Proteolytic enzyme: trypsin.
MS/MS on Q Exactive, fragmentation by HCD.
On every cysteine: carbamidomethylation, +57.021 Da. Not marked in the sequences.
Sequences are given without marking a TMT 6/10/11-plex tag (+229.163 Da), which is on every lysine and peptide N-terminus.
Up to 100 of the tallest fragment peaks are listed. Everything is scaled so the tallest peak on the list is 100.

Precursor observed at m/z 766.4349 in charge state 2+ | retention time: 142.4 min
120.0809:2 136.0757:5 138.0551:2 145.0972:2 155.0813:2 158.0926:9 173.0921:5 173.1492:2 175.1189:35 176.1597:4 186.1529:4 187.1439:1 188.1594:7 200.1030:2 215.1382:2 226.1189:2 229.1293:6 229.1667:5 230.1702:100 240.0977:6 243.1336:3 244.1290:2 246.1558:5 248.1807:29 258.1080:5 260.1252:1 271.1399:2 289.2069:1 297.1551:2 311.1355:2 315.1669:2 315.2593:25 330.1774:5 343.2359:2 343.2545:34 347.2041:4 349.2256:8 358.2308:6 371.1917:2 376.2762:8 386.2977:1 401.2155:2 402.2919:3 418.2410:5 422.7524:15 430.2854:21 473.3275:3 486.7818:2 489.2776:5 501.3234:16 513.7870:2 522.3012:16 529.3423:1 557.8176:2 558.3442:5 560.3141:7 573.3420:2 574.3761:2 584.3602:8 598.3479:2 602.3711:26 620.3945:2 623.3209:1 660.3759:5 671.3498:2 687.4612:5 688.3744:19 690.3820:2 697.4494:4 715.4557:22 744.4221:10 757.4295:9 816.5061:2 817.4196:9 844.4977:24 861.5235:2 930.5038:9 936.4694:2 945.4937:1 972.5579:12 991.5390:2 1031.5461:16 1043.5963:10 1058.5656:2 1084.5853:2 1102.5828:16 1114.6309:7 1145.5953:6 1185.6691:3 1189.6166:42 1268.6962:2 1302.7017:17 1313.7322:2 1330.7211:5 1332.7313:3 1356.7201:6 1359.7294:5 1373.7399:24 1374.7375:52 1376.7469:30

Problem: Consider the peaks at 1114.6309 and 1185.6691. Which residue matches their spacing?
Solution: Difference 71.0382, in line with alanine (A) (residue mass 71.0371).

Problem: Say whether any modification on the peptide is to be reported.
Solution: No, there is none to report.

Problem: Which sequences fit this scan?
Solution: LSATLEQAAATAR [0.99]

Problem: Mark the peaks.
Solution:
145.0972  AT-CO internal
155.0813  AT-H2O internal
158.0926  y1-NH3
173.0921  AT internal
175.1189  y1
187.1439  TL-CO internal
200.1030  QA internal
215.1382  TL internal
226.1189  AAT-H2O internal
229.1293  y2-NH3
230.1702  intact tag
240.0977  EQ-H2O internal
243.1336  LE internal
244.1290  AAT internal
246.1558  y2
258.1080  EQ internal
260.1252  SAT internal
271.1399  QAA internal
315.1669  AAAT internal
315.2593  a1
330.1774  y3-NH3
343.2545  b1
347.2041  y3
371.1917  LEQ internal
401.2155  y4-NH3
402.2919  a2
418.2410  y4
430.2854  b2
473.3275  a3
489.2776  y5
501.3234  b3
560.3141  y6
574.3761  a4
584.3602  b4-H2O
602.3711  b4
671.3498  y7-NH3
687.4612  a5
688.3744  y7
697.4494  b5-H2O
715.4557  b5
757.4295  precursor-H2O^2
816.5061  a6
817.4196  y8
844.4977  b6
930.5038  y9
972.5579  b7
1031.5461  y10
1043.5963  b8
1102.5828  y11
1114.6309  b9
1185.6691  b10
1189.6166  y12
1268.6962  b11-H2O

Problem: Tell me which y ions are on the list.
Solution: y1, y2, y3, y4, y5, y6, y7, y8, y9, y10, y11 and y12.

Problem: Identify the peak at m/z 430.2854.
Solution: The ion b2 gives the peak at m/z 430.2854; it corresponds to the first 2 residues (LS), charge 1+.

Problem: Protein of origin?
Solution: Epiplakin (EPPK1, P58107), residues 545 to 557.

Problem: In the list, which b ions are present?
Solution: b1, b2, b3, b4, b5, b6, b7, b8, b9 and b10.